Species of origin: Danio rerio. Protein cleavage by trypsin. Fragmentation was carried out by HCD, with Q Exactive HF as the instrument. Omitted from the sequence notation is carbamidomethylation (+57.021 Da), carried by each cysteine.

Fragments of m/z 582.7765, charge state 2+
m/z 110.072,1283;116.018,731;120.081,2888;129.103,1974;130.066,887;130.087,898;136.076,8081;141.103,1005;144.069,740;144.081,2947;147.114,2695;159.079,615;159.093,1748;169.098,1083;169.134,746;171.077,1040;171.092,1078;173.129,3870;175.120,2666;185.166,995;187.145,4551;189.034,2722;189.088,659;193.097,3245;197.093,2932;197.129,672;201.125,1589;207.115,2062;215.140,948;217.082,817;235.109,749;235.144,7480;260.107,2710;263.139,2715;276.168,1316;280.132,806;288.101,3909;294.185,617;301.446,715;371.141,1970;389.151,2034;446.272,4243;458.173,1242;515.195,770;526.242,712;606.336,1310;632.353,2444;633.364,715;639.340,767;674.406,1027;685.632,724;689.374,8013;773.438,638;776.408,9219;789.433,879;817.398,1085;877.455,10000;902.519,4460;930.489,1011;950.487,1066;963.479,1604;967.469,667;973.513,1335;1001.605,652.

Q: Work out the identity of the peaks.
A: y1 +R at 175.120; y2 +T at 276.168; y4 +GL at 446.272; y5 +W at 632.353; y6 +G at 689.374; y7 +S at 776.408; y8 +T at 877.455; b1 +(+27.99)-C at 189.034; b2 +V at 288.101; b3 +T at 389.151; b3-18 at 371.141; b4-18 at 458.173; b5-18 at 515.195; a2 at 260.107; imm. W at 159.093

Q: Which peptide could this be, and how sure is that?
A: (+27.99)-CVTSGWGLTR
Confidence: 90%
Could also be: none

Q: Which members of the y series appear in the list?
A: y1, y2, y4, y5, y6, y7 and y8.

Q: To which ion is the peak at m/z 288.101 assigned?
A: m/z 288.101 represents b2, namely the first 2 residues (CV), charge 1+.